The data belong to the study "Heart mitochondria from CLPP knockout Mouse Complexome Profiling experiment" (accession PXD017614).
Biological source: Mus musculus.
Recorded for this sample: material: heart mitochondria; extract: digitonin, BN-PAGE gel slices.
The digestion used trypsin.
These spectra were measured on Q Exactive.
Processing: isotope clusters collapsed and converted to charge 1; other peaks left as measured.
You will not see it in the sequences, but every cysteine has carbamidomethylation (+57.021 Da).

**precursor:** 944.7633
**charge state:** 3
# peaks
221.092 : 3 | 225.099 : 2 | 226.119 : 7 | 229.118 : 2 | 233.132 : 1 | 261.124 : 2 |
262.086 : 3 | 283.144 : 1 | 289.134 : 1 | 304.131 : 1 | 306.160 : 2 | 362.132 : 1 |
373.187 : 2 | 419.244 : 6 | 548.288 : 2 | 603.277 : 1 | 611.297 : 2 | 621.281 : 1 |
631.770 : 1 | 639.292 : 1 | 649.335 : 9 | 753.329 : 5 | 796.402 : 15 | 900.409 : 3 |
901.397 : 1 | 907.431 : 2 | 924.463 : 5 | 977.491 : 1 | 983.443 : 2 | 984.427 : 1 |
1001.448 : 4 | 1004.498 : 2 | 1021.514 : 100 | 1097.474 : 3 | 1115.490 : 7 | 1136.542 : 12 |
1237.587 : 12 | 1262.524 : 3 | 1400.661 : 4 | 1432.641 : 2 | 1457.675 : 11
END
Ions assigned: 221.092 int GY, 225.099 int SH, 226.119 int PQ, 229.118 b2, 262.086 int NM(ox), 289.134 y2-NH3, 306.160 y2, 373.187 int PQF, 419.244 y3, 548.288 y4, 603.277 int PQFTE, 611.297 a5, 621.281 b5-H2O, 631.770 b10²⁺, 639.292 b5, 649.335 y5, 753.329 b6, 796.402 y6, 900.409 b7, 907.431 y7-NH3, 924.463 y7, 983.443 b8-H2O, 984.427 b8-NH3, 1001.448 b8, 1004.498 y8-NH3, 1021.514 y8, 1097.474 b9-H2O, 1115.490 b9, 1136.542 y9, 1237.587 y10, 1262.524 b10, 1400.661 y11, 1432.641 b12, 1457.675 y12
Best hit: LDWSHNFTNM(ox)LGYTDPQFTELMR (99%)
Intensity explained: 96%; Cleavages seen: 18 of 22; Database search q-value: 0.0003